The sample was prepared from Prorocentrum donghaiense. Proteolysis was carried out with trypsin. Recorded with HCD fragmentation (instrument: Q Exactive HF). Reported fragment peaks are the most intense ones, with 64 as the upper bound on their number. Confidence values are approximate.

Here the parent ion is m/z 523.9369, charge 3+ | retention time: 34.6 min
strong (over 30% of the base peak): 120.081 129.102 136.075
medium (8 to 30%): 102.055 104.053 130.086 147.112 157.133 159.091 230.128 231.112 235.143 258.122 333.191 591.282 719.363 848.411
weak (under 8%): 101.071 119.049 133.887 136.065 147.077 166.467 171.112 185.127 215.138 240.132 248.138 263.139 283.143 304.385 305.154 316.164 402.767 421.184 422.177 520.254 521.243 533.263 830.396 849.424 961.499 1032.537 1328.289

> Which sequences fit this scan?
QFYVAIEKEEWK 99%

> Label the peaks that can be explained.
y1+ 147.112; y2+ 333.191; y4+ 591.282; y5+ 719.363; y6+ 848.411; y7+ 961.499; y8+ 1032.537; y1-H2O+ 129.102; y1-NH3+ 130.086; y2-NH3+ 316.164; y6-H2O+ 830.396; b2-H2O+ 258.122; b3-H2O+ 421.184; b3-NH3+ 422.177; b4-H2O+ 520.254; b4-NH3+ 521.243; a1+ 101.071; a2+ 248.138; internal AI-CO 157.133; internal VA 171.112; internal AI 185.127; internal YV-CO 235.143; internal YV 263.139; E immonium 102.055; F immonium 120.081; Y immonium 136.075; W immonium 159.091

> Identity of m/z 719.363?
m/z: 719.363 | Ion: y5+ | Description: the last 5 residues (KEEWK), charge 1+